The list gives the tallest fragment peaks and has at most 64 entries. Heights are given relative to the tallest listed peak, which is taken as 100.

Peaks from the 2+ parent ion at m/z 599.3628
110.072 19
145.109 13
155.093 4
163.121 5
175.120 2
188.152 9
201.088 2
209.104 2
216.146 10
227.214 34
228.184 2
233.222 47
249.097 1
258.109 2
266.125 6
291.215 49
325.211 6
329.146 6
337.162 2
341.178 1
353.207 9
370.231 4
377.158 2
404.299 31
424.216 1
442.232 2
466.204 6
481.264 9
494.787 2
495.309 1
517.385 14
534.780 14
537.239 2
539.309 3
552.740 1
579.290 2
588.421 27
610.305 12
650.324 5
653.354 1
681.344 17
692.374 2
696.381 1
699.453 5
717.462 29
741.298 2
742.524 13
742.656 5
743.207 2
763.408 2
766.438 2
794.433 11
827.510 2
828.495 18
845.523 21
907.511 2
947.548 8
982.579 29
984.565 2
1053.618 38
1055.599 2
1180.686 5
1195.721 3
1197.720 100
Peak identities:
* 110.072 = imm. H
* 145.109 = tag ion
* 188.152 = a1
* 201.088 = int. EA
* 216.146 = b1
* 258.109 = int. QE
* 266.125 = int. HQ
* 291.215 = y1
* 325.211 = a2
* 329.146 = int. QEA
* 341.178 = b5++
* 353.207 = b2
* 404.299 = y2
* 442.232 = int. QEAL
* 466.204 = int. HQEA
* 481.264 = b3
* 517.385 = y3
* 588.421 = y4
* 610.305 = b4
* 681.344 = b5
* 699.453 = y5-H2O
* 717.462 = y5
* 766.438 = a6
* 794.433 = b6
* 827.510 = y6-H2O
* 828.495 = y6-NH3
* 845.523 = y6
* 907.511 = b7
* 982.579 = y7
* 1197.720 = p
Candidate sequences:
* (itraq4)-AHQEALLK(itraq4) (secure, 99%)
Mods: an iTRAQ 4-plex tag on the N-terminus and an iTRAQ 4-plex tag on K8
Molecular formula: C48[13C]6H92N14[15N]2O14
Theoretical neutral mass: 1196.7121 Da
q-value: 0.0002
Species: Neisseria gonorrhoeae
Neutral mass: 1196.711 Da
Residues whose order the peaks leave open: none

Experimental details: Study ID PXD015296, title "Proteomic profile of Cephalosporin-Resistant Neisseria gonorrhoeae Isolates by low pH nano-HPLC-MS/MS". Source species: Neisseria gonorrhoeae. Conditions of this sample: material: cells; medium: GC agar; time: 20 h growth; extract: whole-cell lysate, tryptic peptides; itraq channels: reference strain ATCC 49226 (114) and three cephalosporin-resistant clinical isolates (115, 116, 117). The enzyme used for digestion was trypsin. The peptides were measured on Q Exactive.